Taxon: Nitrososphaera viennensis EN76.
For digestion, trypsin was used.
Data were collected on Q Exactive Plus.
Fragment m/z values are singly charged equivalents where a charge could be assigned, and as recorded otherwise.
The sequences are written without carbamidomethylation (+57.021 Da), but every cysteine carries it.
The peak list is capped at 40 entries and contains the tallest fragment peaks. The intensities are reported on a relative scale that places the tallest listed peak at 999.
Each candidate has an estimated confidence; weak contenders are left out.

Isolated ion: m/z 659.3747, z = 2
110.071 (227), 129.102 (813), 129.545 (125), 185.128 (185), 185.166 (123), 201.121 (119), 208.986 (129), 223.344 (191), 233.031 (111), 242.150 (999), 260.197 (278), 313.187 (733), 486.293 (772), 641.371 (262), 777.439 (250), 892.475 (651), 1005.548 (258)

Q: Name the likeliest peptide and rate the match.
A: AGLAIDYKPEIK (0.99)

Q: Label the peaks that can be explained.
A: {"242.150": "b3", "129.102": "y1-H2O", "486.293": "y4", "313.187": "b4", "892.475": "y7", "260.197": "y2", "1005.548": "y8", "777.439": "y6", "185.128": "int(LA)"}

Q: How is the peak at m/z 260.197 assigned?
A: The peak at m/z 260.197 is assigned to y2, which represents the last 2 residues (IK), charge 1+.

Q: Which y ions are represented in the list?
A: y2, y4, y6, y7 and y8.

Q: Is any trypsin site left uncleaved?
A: Zero.

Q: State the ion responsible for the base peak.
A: You are looking at b3 at m/z 242.150, which corresponds to the first 3 residues (AGL), charge 1+.